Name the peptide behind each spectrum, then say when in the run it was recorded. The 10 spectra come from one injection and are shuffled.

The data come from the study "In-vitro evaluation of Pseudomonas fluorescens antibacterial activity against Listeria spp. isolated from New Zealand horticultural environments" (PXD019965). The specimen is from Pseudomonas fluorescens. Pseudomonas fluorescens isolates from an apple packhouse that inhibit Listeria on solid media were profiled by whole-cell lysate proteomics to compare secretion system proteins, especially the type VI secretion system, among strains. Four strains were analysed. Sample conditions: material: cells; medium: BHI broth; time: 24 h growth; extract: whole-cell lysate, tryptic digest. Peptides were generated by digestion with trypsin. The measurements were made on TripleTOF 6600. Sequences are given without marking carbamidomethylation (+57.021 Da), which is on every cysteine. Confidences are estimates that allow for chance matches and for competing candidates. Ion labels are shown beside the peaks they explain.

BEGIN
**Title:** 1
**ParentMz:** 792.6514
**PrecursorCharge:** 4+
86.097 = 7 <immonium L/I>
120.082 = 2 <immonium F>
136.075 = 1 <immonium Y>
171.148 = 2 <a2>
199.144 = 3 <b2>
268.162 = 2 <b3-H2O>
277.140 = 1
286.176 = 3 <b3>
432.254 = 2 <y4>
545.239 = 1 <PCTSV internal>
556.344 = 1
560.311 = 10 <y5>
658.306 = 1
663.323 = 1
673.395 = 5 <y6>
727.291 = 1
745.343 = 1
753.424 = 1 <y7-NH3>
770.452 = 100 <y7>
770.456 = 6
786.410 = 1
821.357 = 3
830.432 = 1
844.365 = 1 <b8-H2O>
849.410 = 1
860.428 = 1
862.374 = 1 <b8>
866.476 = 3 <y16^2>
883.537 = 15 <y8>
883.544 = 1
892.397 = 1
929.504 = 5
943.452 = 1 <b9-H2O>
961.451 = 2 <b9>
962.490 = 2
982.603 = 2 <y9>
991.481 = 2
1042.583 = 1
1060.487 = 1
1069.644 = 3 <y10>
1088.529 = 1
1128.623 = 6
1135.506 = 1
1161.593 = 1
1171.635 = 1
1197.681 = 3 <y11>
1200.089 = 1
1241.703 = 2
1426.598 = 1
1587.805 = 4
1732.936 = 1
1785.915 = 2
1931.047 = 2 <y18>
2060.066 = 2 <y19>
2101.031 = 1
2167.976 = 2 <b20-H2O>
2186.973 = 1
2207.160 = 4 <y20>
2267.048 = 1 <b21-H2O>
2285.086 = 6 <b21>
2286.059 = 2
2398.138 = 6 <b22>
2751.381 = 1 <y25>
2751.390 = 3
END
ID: VVSMPCTSVFEAQDAGYKQSVLPLQVSAR (confidence 0.95)
RT: 87.5 min

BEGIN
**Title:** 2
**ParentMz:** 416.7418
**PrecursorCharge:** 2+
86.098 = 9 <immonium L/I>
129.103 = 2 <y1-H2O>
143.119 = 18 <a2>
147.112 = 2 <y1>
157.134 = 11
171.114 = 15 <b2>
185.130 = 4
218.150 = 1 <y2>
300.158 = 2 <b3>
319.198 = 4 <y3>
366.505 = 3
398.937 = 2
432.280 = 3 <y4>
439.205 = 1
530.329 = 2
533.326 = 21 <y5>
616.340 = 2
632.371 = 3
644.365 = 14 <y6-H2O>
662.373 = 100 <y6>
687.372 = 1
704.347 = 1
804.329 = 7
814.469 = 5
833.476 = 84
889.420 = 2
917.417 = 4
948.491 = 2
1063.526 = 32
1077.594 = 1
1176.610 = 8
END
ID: GLETLTAK (confidence 0.99)
RT: 42.0 min

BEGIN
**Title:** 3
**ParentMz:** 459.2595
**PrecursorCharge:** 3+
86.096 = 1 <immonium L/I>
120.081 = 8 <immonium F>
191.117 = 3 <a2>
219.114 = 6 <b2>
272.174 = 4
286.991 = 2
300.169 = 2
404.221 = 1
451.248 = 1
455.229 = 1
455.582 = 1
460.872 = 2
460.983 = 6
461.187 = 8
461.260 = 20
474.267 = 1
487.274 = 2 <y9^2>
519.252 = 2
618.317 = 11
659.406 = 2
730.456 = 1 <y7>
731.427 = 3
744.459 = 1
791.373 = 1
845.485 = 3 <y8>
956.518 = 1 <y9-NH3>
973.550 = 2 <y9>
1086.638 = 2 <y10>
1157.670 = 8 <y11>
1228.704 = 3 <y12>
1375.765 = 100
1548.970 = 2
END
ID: FAALQDAGVKTVR (confidence 0.99)
RT: 53.4 min

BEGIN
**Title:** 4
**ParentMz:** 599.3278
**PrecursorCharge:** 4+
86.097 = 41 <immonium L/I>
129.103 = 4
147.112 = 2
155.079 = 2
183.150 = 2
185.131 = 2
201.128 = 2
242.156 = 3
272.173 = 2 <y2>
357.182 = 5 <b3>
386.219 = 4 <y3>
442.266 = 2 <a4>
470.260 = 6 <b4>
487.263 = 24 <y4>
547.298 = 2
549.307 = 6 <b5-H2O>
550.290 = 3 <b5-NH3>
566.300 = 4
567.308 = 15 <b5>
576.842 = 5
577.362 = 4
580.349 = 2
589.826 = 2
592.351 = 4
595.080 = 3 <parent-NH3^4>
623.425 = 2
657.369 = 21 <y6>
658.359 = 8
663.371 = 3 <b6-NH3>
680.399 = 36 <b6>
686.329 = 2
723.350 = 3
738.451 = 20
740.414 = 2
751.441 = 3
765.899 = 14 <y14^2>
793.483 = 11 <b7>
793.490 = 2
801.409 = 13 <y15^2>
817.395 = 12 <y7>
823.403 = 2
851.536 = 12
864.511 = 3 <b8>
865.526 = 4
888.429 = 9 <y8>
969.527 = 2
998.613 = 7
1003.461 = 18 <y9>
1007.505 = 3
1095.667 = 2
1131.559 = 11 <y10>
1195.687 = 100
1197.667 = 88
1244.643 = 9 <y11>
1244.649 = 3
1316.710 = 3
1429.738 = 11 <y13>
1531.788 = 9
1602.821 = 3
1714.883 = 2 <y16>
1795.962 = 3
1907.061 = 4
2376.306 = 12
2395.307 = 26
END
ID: LQDIPLLATNALKDACGLTNPR (confidence 0.95) or LQDIPILATNALKDACGLTNPR (confidence 0.05)
RT: 96.0 min

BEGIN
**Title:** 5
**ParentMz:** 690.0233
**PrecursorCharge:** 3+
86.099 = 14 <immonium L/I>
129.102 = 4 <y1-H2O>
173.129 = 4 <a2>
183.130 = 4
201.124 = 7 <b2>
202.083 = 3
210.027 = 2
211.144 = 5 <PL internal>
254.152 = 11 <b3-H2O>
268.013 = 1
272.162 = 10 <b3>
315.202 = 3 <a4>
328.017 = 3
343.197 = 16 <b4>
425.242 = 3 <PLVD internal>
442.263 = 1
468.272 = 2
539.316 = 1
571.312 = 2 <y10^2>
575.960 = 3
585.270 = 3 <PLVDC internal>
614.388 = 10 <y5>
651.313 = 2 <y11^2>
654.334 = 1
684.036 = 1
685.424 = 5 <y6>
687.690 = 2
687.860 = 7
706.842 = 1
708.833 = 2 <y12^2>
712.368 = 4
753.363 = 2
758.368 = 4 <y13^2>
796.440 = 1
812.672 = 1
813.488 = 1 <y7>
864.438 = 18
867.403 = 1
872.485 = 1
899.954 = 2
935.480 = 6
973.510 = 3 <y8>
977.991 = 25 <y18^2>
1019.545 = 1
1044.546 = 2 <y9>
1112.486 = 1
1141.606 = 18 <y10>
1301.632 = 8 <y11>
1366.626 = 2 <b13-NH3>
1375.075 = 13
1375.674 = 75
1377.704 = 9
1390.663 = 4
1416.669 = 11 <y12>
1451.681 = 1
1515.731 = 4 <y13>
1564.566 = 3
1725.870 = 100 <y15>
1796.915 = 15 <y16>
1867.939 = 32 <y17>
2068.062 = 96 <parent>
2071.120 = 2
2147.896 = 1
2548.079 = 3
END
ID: ISAAPLVDCPACQAPELKK (confidence 0.99)
RT: 62.5 min

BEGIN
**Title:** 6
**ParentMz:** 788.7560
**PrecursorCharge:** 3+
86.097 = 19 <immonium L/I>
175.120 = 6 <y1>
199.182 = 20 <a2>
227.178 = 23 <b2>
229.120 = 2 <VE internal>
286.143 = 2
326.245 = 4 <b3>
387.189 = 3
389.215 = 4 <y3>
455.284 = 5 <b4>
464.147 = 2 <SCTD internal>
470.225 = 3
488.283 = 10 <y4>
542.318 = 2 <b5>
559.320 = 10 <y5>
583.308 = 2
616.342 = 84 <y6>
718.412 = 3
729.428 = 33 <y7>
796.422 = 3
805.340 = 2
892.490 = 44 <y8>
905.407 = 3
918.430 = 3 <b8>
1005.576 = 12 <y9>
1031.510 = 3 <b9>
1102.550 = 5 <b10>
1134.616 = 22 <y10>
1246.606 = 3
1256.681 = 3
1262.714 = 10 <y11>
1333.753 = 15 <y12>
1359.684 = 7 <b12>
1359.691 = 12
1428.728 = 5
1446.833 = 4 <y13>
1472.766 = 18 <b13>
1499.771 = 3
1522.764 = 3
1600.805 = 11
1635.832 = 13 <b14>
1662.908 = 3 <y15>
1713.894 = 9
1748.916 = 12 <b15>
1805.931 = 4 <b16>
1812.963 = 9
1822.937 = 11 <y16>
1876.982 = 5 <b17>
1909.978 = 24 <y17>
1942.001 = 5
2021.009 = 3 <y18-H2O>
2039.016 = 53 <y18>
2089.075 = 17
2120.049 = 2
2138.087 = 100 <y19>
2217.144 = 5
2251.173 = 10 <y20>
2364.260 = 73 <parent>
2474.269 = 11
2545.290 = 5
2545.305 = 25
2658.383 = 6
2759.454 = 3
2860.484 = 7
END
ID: ILVESCTDIAKELYLGAVVDR (confidence 0.99)
Probable co-eluting peptide: DGITTLASGLQFEVLTAGDGAKPTREDQVR [z=4] - 286.143: b3 | 387.189: b4 | 1428.728: y13 | 1600.805: y15 | 1713.894: y16 | 1812.963: y17 | 1942.001: y18 | 2089.075: y19 | 2217.144: y20 | 2474.269: y23 | 2545.305: y24 | 2658.383: y25 | 2759.454: y26 | 2860.484: y27
RT: 94.1 min

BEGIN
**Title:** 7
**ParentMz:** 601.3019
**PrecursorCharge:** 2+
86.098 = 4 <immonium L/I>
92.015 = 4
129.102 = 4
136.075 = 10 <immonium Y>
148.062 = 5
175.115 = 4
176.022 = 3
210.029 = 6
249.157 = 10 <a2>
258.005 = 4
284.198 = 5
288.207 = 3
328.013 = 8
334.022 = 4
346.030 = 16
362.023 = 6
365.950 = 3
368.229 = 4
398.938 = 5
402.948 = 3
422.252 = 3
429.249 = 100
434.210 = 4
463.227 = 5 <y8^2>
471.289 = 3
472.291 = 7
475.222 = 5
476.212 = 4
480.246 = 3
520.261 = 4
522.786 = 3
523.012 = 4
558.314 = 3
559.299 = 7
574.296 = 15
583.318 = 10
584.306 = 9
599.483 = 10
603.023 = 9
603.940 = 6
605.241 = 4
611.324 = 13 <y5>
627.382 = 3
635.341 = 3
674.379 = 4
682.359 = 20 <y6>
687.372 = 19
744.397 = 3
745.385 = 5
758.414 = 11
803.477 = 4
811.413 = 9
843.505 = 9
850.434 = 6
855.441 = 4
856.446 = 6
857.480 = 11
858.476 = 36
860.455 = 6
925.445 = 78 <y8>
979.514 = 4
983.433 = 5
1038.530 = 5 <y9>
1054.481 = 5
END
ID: YINEAGHELR (confidence 0.99)
RT: 36.2 min

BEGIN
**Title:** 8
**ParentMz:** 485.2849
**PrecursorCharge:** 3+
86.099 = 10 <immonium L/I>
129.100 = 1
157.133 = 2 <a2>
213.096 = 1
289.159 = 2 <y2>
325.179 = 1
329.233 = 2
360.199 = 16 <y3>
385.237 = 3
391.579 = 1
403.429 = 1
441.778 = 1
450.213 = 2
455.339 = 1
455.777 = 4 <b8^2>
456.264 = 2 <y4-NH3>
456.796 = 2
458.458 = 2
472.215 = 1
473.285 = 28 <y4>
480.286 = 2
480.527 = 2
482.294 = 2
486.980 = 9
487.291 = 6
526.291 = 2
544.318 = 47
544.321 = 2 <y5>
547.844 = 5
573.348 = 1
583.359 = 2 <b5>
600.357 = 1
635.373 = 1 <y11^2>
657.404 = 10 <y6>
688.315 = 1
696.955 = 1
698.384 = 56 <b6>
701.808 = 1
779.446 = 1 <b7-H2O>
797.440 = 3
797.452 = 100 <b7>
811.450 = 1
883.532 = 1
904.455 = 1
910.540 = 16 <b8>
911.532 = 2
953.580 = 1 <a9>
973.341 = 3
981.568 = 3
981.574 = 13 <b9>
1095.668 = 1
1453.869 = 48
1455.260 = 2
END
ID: ALRIEDVLALANR (confidence 0.99)
RT: 88.9 min

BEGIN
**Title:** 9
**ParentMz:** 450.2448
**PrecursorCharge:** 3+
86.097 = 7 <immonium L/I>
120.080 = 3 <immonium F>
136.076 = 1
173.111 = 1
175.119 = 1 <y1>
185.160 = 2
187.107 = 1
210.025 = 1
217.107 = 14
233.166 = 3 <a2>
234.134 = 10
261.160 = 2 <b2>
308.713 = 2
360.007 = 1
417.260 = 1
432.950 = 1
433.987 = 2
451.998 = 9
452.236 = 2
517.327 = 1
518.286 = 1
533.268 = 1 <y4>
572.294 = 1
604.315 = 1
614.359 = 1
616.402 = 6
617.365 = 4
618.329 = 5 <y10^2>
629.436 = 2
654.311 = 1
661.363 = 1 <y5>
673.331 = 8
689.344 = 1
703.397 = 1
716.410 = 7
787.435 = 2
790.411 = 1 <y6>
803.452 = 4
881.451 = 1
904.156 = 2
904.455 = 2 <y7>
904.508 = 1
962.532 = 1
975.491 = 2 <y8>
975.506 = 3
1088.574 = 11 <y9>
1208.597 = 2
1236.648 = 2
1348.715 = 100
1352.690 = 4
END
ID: LFLANEKETQR (confidence 0.99)
RT: 44.5 min

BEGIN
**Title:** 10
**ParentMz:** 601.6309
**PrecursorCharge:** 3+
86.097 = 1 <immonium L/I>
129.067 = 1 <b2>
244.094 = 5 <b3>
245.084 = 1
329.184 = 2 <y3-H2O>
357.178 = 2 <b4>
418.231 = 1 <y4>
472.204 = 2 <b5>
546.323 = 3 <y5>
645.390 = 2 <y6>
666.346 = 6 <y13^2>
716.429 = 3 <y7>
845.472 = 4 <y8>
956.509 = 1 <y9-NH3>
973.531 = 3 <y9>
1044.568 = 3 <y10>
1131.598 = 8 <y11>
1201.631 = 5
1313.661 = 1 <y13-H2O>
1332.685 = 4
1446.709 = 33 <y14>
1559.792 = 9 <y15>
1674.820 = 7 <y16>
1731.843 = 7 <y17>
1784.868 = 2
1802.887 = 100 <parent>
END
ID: AGDLDEASAQEAVKAAEK (confidence 0.99)
RT: 56.4 min